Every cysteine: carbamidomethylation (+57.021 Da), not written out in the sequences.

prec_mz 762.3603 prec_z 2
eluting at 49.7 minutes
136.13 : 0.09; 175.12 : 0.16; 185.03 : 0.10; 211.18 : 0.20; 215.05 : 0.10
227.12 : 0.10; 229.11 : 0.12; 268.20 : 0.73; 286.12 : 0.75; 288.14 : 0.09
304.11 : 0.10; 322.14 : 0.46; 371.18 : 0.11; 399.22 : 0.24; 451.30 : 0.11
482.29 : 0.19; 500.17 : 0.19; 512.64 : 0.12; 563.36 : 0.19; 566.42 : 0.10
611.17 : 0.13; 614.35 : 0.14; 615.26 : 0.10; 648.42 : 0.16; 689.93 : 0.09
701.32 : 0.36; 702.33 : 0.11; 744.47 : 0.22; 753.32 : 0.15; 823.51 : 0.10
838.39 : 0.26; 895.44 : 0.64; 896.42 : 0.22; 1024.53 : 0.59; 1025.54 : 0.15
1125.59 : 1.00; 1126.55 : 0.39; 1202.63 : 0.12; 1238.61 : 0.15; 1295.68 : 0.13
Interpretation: (+27.99)-VTGLTEGHSYEFR
P(correct): 85%
Alternatives: other (prob. 15%)
PTMs: formylation on the N-terminus; Monoisotopic mass: 1522.7052 Da; Mass error: +0.5 ppm; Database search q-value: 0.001; Protein's organism: Homo sapiens; Precursor neutral mass: 1522.706 Da; Order not shown by the fragments: V1-T2
Assigned peaks:
175.12  y1 +R
322.14  y2 +F
451.30  y3 +E
614.35  y4 +Y
701.32  y5 +S
838.39  y6 +H
895.44  y7 +G
1024.53  y8 +E
512.64  y8(2+)
1125.59  y9 +T
563.36  y9(2+)
1238.61  y10 +L
1295.68  y11 +G
648.42  y11(2+)
229.11  b2 +(+27.99)-VT
286.12  b3 +G
399.22  b4 +L
500.17  b5 +T
823.51  b8 +EGH
1202.63  b11 +SYE
304.11  y2-H2O
689.93  y12-H2O(2+)
211.18  b2-H2O
268.20  b3-H2O
482.29  b5-H2O
371.18  a4
753.32  parent-H2O(2+)
136.13  imm Y
702.33  y5 isotope
896.42  y7 isotope
1025.54  y8 isotope
1126.55  y9 isotope

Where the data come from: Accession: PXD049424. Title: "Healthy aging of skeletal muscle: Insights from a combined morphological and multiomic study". Source organism: Homo sapiens. The sample: material: skeletal muscle biopsy; clinical group: healthy (no neuromuscular disorder); extract: whole tissue protein lysate, tryptic digest. Enzyme: trypsin. Recorded with HCD fragmentation (instrument: Orbitrap Fusion Lumos). Fragment m/z values are accurate only to about 0.5.